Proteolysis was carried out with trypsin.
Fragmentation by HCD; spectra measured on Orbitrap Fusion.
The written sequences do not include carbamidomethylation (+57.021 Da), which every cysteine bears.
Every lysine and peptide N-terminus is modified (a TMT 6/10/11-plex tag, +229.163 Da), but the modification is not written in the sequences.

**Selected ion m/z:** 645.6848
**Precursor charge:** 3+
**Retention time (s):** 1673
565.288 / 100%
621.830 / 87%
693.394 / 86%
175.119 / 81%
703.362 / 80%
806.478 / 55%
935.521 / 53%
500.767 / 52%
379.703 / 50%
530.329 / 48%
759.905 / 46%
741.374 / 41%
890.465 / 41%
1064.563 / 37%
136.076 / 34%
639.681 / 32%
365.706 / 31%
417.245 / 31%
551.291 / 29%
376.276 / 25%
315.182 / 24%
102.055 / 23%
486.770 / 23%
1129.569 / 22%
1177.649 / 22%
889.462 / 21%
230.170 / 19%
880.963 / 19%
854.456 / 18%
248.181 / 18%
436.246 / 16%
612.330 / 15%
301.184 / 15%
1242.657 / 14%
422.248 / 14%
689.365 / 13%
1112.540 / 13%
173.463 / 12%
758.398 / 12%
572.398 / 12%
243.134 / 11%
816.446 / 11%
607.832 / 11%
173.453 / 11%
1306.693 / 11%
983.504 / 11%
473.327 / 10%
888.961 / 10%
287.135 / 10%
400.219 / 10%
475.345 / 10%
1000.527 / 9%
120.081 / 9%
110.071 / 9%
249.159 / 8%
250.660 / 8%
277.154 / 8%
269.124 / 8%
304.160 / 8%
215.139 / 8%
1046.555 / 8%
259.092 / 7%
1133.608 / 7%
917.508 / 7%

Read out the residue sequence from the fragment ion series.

With m/z 645.6848 and charge 3+, the precursor has a neutral mass of 1934.033 Da.

y series (read from the C-terminus; start 19.018, water plus a proton):
y1 175.119: +156.101 = R
y2 304.160: +129.041 = E
y3 417.245: +113.085 = L/I
y4 530.329: +113.084 = L/I
y5 693.394: +163.065 = Y
y6 806.478: +113.084 = L/I
y7 935.521: +129.043 = E
y8 1064.563: +129.042 = E
y9 1177.649: +113.086 = L/I
y10 1306.693: +129.044 = E
Remainder from the last y ion to MH+: 628.35 = a gap (residues unknown)

b series | from N-terminus | start H+ (1.007):
b? 758.398: +757.391 = a gap (residues unknown)
b? 1000.527: +242.129 = possibly E + L/I
b? 1129.569: +129.042 = E
b? 1242.657: +113.088 = L/I

Reading, N- to C-terminus: [628.35]ELEELYLLER (unresolved stretches are given as masses). Any L could be I.

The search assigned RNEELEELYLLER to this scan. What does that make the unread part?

- [+229.1629]-RNE: calculated 628.350, observed 628.35
Whole peptide: calculated 1934.031 Da, measured 1934.033.

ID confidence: 99%
Identified fragments:
565.288 b7 2+
621.830 b8 2+
693.394 y5
175.119 y1
703.362 b9 2+
806.478 y6
935.521 y7
500.767 b6 2+
379.703 b4 2+
530.329 y4
759.905 b10 2+
741.374 b4-NH3
1064.563 y8
136.076 Imm-Y
639.681 p-H2O 3+
417.245 y3
315.182 b3 2+
102.055 Imm-E
1129.569 b7
1177.649 y9
230.170 tag ion
880.963 b12 2+
854.456 b5-NH3
436.246 b5 2+
612.330 b3-NH3
1242.657 b8
1112.540 b7-NH3
758.398 b4
243.134 int. EL
816.446 b11 2+
1306.693 y10
983.504 b6-NH3
287.135 y2-NH3
400.219 y3-NH3
1000.527 b6
249.159 int. LY-CO
250.660 b2 2+
277.154 int. LY
304.160 y2
215.139 int. EL-CO
1046.555 y8-H2O
259.092 int. EE
917.508 y7-H2O